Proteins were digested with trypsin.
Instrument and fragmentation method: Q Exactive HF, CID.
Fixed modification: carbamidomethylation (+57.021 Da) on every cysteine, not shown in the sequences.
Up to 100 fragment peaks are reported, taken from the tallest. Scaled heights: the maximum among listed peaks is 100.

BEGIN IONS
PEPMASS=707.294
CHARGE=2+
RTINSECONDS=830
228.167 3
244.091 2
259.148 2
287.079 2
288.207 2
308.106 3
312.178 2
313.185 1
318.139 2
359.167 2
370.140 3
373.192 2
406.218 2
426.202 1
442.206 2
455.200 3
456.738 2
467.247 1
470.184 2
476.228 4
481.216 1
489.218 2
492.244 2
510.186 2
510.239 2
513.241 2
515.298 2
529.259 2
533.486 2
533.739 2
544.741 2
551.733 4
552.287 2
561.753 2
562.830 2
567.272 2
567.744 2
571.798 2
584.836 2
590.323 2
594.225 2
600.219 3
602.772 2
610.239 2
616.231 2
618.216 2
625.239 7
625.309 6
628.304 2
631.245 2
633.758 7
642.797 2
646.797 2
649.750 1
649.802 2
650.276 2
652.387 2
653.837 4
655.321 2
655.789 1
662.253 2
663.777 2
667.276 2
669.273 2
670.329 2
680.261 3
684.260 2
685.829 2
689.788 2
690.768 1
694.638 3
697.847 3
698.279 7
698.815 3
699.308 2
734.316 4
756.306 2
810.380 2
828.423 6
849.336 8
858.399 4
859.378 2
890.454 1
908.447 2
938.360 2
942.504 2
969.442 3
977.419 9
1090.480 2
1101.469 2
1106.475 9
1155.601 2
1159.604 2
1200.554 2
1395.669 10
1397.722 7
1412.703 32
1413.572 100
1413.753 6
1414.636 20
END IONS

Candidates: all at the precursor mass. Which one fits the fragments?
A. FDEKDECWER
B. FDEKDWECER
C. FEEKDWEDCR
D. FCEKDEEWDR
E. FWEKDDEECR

FCEKDEEWDR, candidate D.

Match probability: 0.99
Matched peaks:
ion	m/z
parent	1413.57
y7	977.42
y8	1106.48
y6	849.34
parent-H2O^2	698.28
y9-NH3^2	625.24
y9^2	633.76
y3	476.23
y5	734.32
b2	308.11
b5	680.26
y7^2	489.22
y8-H2O^2	544.74
b7	938.36
b5-H2O	662.25